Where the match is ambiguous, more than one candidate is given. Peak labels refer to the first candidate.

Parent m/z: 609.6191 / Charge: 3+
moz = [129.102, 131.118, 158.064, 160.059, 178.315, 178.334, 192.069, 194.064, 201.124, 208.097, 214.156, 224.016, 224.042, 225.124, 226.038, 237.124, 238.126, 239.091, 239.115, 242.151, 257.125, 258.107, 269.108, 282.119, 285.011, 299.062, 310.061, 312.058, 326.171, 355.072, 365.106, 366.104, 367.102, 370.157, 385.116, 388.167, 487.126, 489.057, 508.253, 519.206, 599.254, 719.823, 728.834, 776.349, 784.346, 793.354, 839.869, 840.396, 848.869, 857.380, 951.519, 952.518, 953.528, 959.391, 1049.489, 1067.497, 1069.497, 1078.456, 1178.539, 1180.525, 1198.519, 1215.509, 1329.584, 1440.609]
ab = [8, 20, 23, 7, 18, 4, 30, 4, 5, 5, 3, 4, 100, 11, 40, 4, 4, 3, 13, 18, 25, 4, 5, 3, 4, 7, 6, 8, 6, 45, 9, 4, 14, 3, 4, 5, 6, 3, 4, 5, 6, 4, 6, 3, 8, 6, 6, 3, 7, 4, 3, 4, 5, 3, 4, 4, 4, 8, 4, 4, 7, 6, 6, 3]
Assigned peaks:
214.16 a2
225.12 b2-NH3
239.12 y2-H2O
242.15 b2
257.13 y2
370.16 y3-H2O
388.17 y3
519.21 y4
599.25 y10-H2O 2+
719.82 y13-H2O 2+
728.83 y13 2+
784.35 y14-H2O 2+
793.35 y14 2+
848.87 y15-NH3 2+
857.38 y15 2+
959.39 y8-H2O
1078.46 y9
1178.54 b11-NH3
1215.51 y10
Sequences that fit:
* LQEAGIHTC[+71.0371]NGLMMHT | 0.99
Mods: propionamide on C9; Calculated mass: 1825.8273 Da; Precursor error: +4.4 ppm; Neutral mass: 1825.835 Da; Residues the ladder does not order: A4-I6, T8-L12, H15-T16

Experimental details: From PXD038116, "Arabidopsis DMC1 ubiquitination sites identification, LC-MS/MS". In vitro ubiquitinated recombinant DMC1 reduced with DTT, alkylated with acrylamide, FASP trypsin digestion; nanoLC (EASY-nLC 1200, C18) on Orbitrap Fusion Lumos, data-dependent HCD MS/MS. Proteins were proteolysed with trypsin. The instrument used was Orbitrap Fusion Lumos.